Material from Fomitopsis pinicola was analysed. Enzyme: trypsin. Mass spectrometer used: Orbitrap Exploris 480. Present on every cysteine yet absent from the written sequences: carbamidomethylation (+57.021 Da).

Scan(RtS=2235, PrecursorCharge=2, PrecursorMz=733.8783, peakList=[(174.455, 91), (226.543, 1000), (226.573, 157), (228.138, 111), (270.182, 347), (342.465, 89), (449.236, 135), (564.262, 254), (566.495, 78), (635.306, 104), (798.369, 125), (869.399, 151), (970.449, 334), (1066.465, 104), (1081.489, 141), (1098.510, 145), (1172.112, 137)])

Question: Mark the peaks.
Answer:
449.236: y5
564.262: y6 +N[Deamidated]
635.306: y7 +A
798.369: y8 +Y
869.399: y9 +A
970.449: y10 +T
1098.510: y11 +Q
270.182: b3 +VGI
1081.489: y11-17

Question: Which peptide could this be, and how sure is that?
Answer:
#1 VGIVQTAYAN[Deamidated]GGSTK | 99%

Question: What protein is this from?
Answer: Phosphoacetylglucosamine mutase (DAEQUDRAFT_722450, A0A165T2J7, Daedalea quercina), residues 331 to 345; it is shared, with other genes numbering 1.

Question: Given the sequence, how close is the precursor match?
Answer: Theoretical m/z = 733.8779, thus error = +0.5 ppm.

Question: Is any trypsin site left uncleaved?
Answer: Count: 0.